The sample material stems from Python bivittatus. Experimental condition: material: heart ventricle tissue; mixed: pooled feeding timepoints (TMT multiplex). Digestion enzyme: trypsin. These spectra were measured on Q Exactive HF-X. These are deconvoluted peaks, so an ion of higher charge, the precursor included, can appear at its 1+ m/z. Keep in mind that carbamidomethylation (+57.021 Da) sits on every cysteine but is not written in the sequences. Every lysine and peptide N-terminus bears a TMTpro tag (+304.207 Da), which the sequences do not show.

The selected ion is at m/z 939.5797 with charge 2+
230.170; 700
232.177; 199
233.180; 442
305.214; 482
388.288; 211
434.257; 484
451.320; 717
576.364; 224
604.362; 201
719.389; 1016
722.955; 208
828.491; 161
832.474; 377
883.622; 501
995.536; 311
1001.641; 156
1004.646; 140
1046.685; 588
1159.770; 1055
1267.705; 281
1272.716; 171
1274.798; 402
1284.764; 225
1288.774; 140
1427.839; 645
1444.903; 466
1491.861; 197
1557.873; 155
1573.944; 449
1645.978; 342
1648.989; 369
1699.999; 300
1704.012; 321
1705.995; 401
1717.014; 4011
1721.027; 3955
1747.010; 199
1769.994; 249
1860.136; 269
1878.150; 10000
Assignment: EGLDIYKK
Certainty: 0.99
Elemental formula: C68[13C]21H147N13[15N]6O23
Mass error: +0.2 ppm
Intensity explained: 56%
Bonds covered: 6 of 7
Organism: Python bivittatus
Order taken from the database: G2-L3
Marked peaks:
230.170; 700 none
232.177; 199 none
233.180; 442 none
305.214; 482 cleaved tag
388.288; 211 none
434.257; 484 b1+
451.320; 717 y1+
576.364; 224 a3+
604.362; 201 b3+
719.389; 1016 b4+
722.955; 208 y7++
828.491; 161 none
832.474; 377 b5+
883.622; 501 y2+
995.536; 311 b6+
1001.641; 156 none
1004.646; 140 none
1046.685; 588 y3+
1159.770; 1055 y4+
1267.705; 281 none
1272.716; 171 none
1274.798; 402 y5+
1284.764; 225 none
1288.774; 140 none
1427.839; 645 b7+
1444.903; 466 y7+
1491.861; 197 none
1557.873; 155 none
1573.944; 449 none
1645.978; 342 none
1648.989; 369 none
1699.999; 300 none
1704.012; 321 none
1705.995; 401 none
1717.014; 4011 none
1721.027; 3955 none
1747.010; 199 none
1769.994; 249 none
1860.136; 269 none
1878.150; 10000 precursor+